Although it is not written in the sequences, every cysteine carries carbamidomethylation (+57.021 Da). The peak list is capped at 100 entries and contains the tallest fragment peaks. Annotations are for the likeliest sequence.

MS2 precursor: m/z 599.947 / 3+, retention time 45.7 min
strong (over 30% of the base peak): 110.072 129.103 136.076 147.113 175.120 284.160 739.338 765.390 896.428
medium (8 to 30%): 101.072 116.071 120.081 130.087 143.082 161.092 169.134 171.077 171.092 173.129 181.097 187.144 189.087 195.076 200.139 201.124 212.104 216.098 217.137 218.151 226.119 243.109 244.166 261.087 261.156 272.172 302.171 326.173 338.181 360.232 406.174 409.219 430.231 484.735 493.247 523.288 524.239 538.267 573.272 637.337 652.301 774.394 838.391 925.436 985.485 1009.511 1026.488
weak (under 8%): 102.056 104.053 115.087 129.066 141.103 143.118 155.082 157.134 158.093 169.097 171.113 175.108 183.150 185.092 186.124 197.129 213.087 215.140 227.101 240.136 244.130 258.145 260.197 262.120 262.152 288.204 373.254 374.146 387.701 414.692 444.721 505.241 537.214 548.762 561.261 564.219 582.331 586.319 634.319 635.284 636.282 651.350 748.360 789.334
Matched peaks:
175.12,y1+ +R
262.15,y2+ +S
409.22,y3+ +F
524.24,y4+ +D
652.30,y5+ +Q
739.34,y6+ +S
838.39,y7+ +V
925.44,y8+ +S
1026.49,y9+ +T
212.10,b2+ +NP
635.28,b5+ +M[+15.9949]YI
158.09,y1-NH3+
505.24,y9-NH3++
573.27,y10-H2O++
195.08,b2-NH3+
896.43,b8-CH4SO+
101.07,immonium Q
104.05,immonium M
110.07,immonium H
120.08,immonium F
136.08,immonium Y
Assignment: NPM[+15.9949]YIHTSVSQDFSR
P(correct): 0.99
Theoretical neutral mass: 1796.8152 Da; Bond coverage: 11 of 14; From protein: Sex comb on midleg-like protein 2 (SCML2, Q9UQR0); Protein's organism: Homo sapiens; Observed mass: 1796.819 Da

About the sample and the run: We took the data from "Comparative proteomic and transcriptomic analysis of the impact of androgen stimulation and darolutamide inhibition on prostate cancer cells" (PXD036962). The sample is from Homo sapiens. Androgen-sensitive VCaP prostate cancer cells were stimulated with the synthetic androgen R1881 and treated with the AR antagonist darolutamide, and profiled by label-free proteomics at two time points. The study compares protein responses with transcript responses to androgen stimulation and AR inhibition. Cleaved with trypsin. Instrument used: Q Exactive Plus. Fragmentation used: HCD.